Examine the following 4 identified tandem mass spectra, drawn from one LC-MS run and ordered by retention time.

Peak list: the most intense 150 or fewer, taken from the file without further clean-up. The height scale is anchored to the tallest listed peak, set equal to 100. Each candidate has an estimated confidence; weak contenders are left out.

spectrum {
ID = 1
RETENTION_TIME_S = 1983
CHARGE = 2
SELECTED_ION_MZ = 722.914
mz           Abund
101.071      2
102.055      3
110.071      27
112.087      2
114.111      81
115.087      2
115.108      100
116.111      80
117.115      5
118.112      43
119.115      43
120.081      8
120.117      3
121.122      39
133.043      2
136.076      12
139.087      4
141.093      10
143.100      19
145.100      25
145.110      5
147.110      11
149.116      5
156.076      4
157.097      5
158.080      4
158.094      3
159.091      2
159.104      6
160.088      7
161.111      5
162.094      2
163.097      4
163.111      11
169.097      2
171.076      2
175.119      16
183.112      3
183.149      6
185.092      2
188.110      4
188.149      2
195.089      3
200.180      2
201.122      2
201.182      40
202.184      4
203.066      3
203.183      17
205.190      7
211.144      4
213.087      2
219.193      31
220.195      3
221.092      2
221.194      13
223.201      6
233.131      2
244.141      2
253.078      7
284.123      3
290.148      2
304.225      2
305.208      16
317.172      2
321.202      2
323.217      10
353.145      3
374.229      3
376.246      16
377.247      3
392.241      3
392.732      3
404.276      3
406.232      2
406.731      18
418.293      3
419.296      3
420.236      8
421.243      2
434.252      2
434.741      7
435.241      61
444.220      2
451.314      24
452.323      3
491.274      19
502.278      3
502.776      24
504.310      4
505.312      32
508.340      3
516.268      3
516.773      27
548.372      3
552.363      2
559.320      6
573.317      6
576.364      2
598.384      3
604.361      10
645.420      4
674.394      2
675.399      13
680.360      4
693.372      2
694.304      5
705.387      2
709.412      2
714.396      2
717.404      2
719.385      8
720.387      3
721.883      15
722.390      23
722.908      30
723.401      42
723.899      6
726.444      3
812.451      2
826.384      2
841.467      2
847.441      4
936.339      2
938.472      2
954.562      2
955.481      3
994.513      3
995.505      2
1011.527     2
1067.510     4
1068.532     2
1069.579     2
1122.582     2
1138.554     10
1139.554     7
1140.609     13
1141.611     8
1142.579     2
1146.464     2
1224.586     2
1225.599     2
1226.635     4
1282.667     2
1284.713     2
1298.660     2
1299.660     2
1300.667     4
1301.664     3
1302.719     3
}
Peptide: (+304.21)-ADIDQFK(+304.21)
Chance of being right: 0.90
Assignments: 451.31: y1, 598.38: y2, 726.44: y3, 841.47: y4, 1069.58: y6, 376.25: b1, 491.27: b2, 604.36: b3, 719.39: b4, 847.44: b5, 994.51: b6, 709.41: y3-17, 576.36: a3, 714.40: prec-17^2+, 722.91: prec^2+, 101.07: immonium Q, 114.11: tag reporter, 115.11: tag reporter, 116.11: tag reporter, 117.12: tag reporter, 118.11: tag reporter, 119.12: tag reporter, 120.12: tag reporter, 121.12: tag reporter, 377.25: b1 iso1, 720.39: b4 iso1

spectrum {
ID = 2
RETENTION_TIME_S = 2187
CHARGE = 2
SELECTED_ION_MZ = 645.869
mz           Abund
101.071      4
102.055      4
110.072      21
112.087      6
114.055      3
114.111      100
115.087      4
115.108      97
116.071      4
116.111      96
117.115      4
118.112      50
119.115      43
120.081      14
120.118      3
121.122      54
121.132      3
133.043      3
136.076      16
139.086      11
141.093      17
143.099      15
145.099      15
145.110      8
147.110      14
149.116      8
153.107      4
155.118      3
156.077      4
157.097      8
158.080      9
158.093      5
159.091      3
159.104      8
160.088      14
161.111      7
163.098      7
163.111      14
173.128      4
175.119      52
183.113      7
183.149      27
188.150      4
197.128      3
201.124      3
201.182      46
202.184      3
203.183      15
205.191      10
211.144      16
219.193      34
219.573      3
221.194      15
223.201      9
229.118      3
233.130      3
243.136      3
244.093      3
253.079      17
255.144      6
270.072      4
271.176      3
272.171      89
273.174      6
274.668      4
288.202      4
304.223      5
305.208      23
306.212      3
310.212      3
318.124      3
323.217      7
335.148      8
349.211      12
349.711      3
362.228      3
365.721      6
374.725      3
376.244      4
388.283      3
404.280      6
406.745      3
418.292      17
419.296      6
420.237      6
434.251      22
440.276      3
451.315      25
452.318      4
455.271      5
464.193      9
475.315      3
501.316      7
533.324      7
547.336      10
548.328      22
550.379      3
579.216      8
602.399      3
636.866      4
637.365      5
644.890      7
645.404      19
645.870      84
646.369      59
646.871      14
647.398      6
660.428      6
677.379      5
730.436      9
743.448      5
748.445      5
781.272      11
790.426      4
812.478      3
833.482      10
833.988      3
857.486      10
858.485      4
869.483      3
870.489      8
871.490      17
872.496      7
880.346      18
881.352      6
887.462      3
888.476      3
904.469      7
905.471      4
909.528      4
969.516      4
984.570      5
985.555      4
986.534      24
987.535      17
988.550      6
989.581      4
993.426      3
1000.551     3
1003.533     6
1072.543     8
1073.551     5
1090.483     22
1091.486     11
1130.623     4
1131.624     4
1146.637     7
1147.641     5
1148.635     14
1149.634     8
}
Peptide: (+304.21)-ENIENVLR
Chance of being right: 0.90
Assignments: 175.12: y1, 288.20: y2, 501.32: y4, 743.45: y6, 857.49: y7, 434.25: b1, 790.43: b4, 904.47: b5, 1003.53: b6, 158.09: y1-17, 271.18: y2-17, 420.24: y7-18^2+, 636.87: prec-18^2+, 637.37: prec-17^2+, 645.87: prec^2+, 102.06: immonium E, 112.09: immonium R-17, 114.11: tag reporter, 115.11: tag reporter, 116.11: tag reporter, 117.12: tag reporter, 118.11: tag reporter, 119.12: tag reporter, 120.12: tag reporter, 121.12: tag reporter, 646.37: prec^2+ iso1, 646.87: prec^2+ iso2, 858.49: y7 iso1, 905.47: b5 iso1

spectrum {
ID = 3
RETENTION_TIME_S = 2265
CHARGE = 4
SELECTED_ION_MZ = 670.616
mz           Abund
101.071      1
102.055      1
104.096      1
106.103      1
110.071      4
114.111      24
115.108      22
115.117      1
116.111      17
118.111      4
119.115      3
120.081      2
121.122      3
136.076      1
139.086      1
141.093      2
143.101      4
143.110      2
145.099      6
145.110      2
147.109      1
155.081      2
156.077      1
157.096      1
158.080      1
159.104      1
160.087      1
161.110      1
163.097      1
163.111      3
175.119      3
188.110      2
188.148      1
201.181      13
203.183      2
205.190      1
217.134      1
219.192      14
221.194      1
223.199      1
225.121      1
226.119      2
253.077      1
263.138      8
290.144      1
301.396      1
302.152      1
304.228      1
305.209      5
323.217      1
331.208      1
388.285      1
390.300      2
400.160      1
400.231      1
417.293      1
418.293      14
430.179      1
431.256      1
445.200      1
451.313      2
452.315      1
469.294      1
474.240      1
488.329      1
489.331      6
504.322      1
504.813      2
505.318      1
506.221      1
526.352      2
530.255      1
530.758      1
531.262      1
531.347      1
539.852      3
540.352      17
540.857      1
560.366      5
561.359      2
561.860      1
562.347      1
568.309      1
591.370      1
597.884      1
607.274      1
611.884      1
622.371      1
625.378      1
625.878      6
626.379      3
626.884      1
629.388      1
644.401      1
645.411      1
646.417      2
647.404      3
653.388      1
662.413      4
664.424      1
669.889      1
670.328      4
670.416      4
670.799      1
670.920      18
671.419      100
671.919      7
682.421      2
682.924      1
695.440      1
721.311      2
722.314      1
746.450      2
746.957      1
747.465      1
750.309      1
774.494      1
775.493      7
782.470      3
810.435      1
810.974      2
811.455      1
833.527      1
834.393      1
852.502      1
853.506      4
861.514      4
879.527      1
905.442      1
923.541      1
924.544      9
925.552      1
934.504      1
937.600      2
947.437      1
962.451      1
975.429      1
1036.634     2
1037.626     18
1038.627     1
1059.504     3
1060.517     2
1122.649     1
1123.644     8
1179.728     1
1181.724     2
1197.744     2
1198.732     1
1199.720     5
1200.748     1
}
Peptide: (+304.21)-AK(+304.21)EALELQEPGALNTSEDR
Chance of being right: 0.90
Assignments: 175.12: y1, 290.14: y2, 506.22: y4, 607.27: y5, 721.31: y6, 834.39: y7, 905.44: y8, 962.45: y9, 1059.50: y10, 530.26: y10^2+, 937.60: b3, 469.29: b3^2+, 504.81: b4^2+, 561.36: b5^2+, 625.88: b6^2+, 682.42: b7^2+, 746.45: b8^2+, 810.97: b9^2+, 923.54: b12^2+, 101.07: immonium Q, 102.06: immonium E, 305.21: intact tag, 114.11: tag reporter, 115.11: tag reporter, 115.12: tag reporter, 116.11: tag reporter, 118.11: tag reporter, 119.12: tag reporter, 121.12: tag reporter, 505.32: b4^2+ iso1, 530.76: y10^2+ iso1, 531.26: y10^2+ iso2, 561.86: b5^2+ iso1, 626.38: b6^2+ iso1, 626.88: b6^2+ iso2, 682.92: b7^2+ iso1, 722.31: y6 iso1, 746.96: b8^2+ iso1, 747.47: b8^2+ iso2

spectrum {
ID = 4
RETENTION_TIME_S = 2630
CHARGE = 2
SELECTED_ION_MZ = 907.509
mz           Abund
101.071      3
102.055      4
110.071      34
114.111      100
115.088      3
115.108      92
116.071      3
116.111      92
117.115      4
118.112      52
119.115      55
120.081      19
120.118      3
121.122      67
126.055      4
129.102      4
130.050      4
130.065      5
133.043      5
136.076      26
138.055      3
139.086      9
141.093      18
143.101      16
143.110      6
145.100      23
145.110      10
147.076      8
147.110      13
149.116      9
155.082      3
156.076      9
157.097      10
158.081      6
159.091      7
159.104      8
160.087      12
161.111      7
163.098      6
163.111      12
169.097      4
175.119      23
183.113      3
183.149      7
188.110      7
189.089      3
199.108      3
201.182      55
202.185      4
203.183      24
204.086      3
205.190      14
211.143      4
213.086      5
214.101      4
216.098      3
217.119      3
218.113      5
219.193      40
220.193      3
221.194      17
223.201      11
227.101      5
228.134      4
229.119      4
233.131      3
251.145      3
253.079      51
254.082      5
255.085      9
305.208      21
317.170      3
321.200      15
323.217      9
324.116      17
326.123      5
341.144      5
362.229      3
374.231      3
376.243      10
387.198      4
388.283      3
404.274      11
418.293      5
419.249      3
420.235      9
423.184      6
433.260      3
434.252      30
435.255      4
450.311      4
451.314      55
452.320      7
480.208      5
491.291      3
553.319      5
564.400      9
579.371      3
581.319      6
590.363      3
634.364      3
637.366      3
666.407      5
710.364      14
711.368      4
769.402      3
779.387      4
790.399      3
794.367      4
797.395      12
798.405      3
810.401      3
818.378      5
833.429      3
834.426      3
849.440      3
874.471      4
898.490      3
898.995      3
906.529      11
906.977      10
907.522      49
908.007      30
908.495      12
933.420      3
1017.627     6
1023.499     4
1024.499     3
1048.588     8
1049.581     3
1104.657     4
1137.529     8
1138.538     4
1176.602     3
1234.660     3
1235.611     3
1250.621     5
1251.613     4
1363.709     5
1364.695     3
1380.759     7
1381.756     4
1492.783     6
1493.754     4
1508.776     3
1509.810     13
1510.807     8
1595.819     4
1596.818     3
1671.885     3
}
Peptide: (+304.21)-EFESPENLLK(+304.21)
Chance of being right: 0.99
Assignments: 451.31: y1, 564.40: y2, 1017.63: y6, 1104.66: y7, 1380.76: y9, 434.25: b1, 581.32: b2, 710.36: b3, 797.40: b4, 1023.50: b6, 1137.53: b7, 1250.62: b8, 1363.71: b9, 779.39: b4-18, 553.32: a2, 769.40: a4, 898.49: prec-18^2+, 102.06: immonium E, 114.11: tag reporter, 115.11: tag reporter, 116.11: tag reporter, 117.12: tag reporter, 118.11: tag reporter, 119.12: tag reporter, 120.12: tag reporter, 121.12: tag reporter, 435.26: b1 iso1, 452.32: y1 iso1, 711.37: b3 iso1, 798.41: b4 iso1, 899.00: prec-18^2+ iso1, 1024.50: b6 iso1, 1138.54: b7 iso1, 1381.76: y9 iso1

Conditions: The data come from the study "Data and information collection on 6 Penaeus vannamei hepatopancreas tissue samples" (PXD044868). Sample from Penaeus vannamei. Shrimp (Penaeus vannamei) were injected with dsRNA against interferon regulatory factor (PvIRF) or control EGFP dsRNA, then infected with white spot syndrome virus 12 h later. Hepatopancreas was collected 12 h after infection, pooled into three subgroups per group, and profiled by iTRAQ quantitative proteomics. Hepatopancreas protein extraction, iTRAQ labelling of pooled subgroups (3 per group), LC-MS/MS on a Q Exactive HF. Sample conditions: material: hepatopancreas; treatment: white spot syndrome virus infection; time: 12 h post infection. Digestion of the proteins employed trypsin. The instrument was Q Exactive HF.